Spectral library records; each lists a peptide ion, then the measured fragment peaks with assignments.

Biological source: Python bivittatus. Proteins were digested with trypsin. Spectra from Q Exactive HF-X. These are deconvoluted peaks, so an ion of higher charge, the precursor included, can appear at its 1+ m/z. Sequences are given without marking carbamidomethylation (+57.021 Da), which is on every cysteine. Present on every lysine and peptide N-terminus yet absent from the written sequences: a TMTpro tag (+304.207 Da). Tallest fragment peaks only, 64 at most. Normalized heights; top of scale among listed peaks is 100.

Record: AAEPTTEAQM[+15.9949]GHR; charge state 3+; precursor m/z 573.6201
mass: 110.072, rel: 6, assignment: Imm-H
mass: 113.071, rel: 2
mass: 153.102, rel: 4
mass: 157.343, rel: 2
mass: 171.113, rel: 5, assignment: PT-28 internal
mass: 175.119, rel: 17, assignment: y1
mass: 181.097, rel: 6, assignment: PT-18 internal
mass: 181.103, rel: 2
mass: 185.092, rel: 3, assignment: TT-18 internal
mass: 199.108, rel: 3, assignment: PT internal
mass: 199.247, rel: 2
mass: 203.102, rel: 3, assignment: TT internal
mass: 209.452, rel: 9
mass: 209.461, rel: 12
mass: 230.170, rel: 3
mass: 231.097, rel: 2, assignment: TE internal
mass: 264.134, rel: 8
mass: 282.145, rel: 3
mass: 305.215, rel: 3, assignment: tag ion
mass: 312.178, rel: 3, assignment: y2
mass: 322.651, rel: 3, assignment: y5^2+
mass: 323.225, rel: 5
mass: 364.717, rel: 3
mass: 369.200, rel: 7, assignment: y3
mass: 376.252, rel: 17, assignment: b1
mass: 378.716, rel: 3
mass: 390.692, rel: 2, assignment: y7-64^2+
mass: 406.234, rel: 2
mass: 420.233, rel: 5
mass: 422.688, rel: 2, assignment: y7^2+
mass: 429.238, rel: 5
mass: 442.274, rel: 2
mass: 447.289, rel: 27, assignment: b2
mass: 452.237, rel: 8, assignment: y4-64
mass: 460.509, rel: 2
mass: 516.234, rel: 5, assignment: y4
mass: 548.335, rel: 9, assignment: a3
mass: 557.819, rel: 5
mass: 563.268, rel: 2
mass: 576.332, rel: 100, assignment: b3
mass: 580.295, rel: 8, assignment: y5-64
mass: 638.502, rel: 2
mass: 644.294, rel: 5, assignment: y5
mass: 645.268, rel: 2
mass: 651.332, rel: 22, assignment: y6-64
mass: 715.330, rel: 9, assignment: y6
mass: 729.880, rel: 2
mass: 756.421, rel: 6, assignment: b5-18
mass: 762.366, rel: 2
mass: 763.348, rel: 3
mass: 774.432, rel: 4, assignment: b5
mass: 780.375, rel: 19, assignment: y7-64
mass: 788.997, rel: 2
mass: 844.372, rel: 8, assignment: y7
mass: 857.468, rel: 3, assignment: b6-18
mass: 864.397, rel: 4
mass: 881.422, rel: 19, assignment: y8-64
mass: 893.831, rel: 2
mass: 945.423, rel: 11, assignment: y8
mass: 982.469, rel: 8, assignment: y9-64
mass: 1046.467, rel: 3, assignment: y9
mass: 1079.526, rel: 5, assignment: y10-64
mass: 1261.312, rel: 3
mass: 1356.330, rel: 2
Chance of being right: 0.99

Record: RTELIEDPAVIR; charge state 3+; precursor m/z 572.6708
mass: 110.072, rel: 14
mass: 112.087, rel: 4, assignment: Imm-R-17
mass: 115.087, rel: 3
mass: 116.071, rel: 3
mass: 136.076, rel: 3
mass: 156.113, rel: 3
mass: 158.093, rel: 5, assignment: y1-17
mass: 169.097, rel: 8, assignment: PA internal
mass: 175.119, rel: 34, assignment: y1
mass: 230.170, rel: 5
mass: 233.180, rel: 2
mass: 268.166, rel: 7, assignment: PAV internal
mass: 271.177, rel: 7, assignment: y2-17
mass: 288.203, rel: 3, assignment: y2
mass: 305.215, rel: 4, assignment: tag ion
mass: 323.225, rel: 7
mass: 404.283, rel: 2
mass: 418.298, rel: 5
mass: 439.267, rel: 4
mass: 451.320, rel: 4
mass: 456.294, rel: 55
mass: 517.368, rel: 2
mass: 522.358, rel: 2
mass: 538.334, rel: 5, assignment: y5-17
mass: 555.362, rel: 100, assignment: y5
mass: 607.338, rel: 5
mass: 663.411, rel: 3, assignment: a3
mass: 670.389, rel: 3, assignment: y6
mass: 674.380, rel: 10, assignment: b3-17
mass: 677.344, rel: 5
mass: 690.419, rel: 5
mass: 691.406, rel: 9, assignment: b3
mass: 776.495, rel: 2, assignment: a4
mass: 787.463, rel: 6, assignment: b4-17
mass: 799.432, rel: 2, assignment: y7
mass: 800.435, rel: 3
mass: 801.417, rel: 3
mass: 804.488, rel: 3, assignment: b4
mass: 889.578, rel: 4
mass: 913.521, rel: 3
mass: 984.567, rel: 8
mass: 987.576, rel: 2
mass: 988.581, rel: 3
mass: 989.583, rel: 3
mass: 990.583, rel: 6
mass: 1001.510, rel: 20
mass: 1005.522, rel: 15
mass: 1026.602, rel: 3
mass: 1030.508, rel: 7
mass: 1046.617, rel: 6, assignment: b6
mass: 1089.663, rel: 5
mass: 1143.633, rel: 2, assignment: b7-18
mass: 1144.705, rel: 11
mass: 1161.644, rel: 48, assignment: b7
mass: 1256.692, rel: 3
mass: 1259.699, rel: 8
mass: 1302.740, rel: 3
mass: 1329.735, rel: 15, assignment: b9
mass: 1376.822, rel: 15
mass: 1429.804, rel: 3
mass: 1555.863, rel: 13
mass: 1559.878, rel: 19
mass: 1585.865, rel: 3
mass: 1717.002, rel: 26
Chance of being right: 0.99